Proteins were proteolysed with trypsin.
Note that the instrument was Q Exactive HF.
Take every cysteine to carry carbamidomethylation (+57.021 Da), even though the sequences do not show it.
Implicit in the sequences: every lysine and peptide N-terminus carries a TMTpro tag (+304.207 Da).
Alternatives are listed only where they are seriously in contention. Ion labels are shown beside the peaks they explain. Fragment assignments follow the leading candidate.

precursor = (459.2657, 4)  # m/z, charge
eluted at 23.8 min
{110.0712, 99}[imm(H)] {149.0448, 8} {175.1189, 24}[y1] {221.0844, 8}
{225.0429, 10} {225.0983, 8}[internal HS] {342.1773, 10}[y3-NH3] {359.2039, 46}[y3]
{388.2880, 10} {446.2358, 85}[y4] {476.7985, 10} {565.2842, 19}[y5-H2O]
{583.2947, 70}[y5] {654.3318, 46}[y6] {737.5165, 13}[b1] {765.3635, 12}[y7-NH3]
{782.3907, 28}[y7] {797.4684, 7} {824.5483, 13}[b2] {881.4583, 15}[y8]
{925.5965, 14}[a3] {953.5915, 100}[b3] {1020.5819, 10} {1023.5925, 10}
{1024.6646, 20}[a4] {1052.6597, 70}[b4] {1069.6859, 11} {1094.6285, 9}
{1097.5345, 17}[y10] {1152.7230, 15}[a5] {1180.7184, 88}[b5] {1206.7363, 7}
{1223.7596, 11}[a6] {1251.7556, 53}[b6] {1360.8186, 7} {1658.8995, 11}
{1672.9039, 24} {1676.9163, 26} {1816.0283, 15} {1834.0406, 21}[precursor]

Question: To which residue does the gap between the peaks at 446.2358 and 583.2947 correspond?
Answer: With a residue mass of 137.0589, histidine (H) matches the gap of 137.0589.

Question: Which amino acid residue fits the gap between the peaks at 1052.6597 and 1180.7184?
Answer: The observed gap, 128.0587, agrees with the residue mass of glutamine (Q), 128.0586.

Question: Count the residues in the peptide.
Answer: Length: 11 residues.

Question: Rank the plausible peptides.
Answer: KSEVQAHSPSR (confidence 99%)

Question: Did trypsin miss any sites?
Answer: Cleavage was missed after K1, for a total of 1.

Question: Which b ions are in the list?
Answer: b1, b2, b3, b4, b5 and b6.

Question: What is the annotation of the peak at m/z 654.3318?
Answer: m/z 654.3318 is y6: the last 6 residues (AHSPSR), charge 1+.

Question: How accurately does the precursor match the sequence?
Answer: Theoretical m/z = 459.2661, thus error = -0.9 ppm.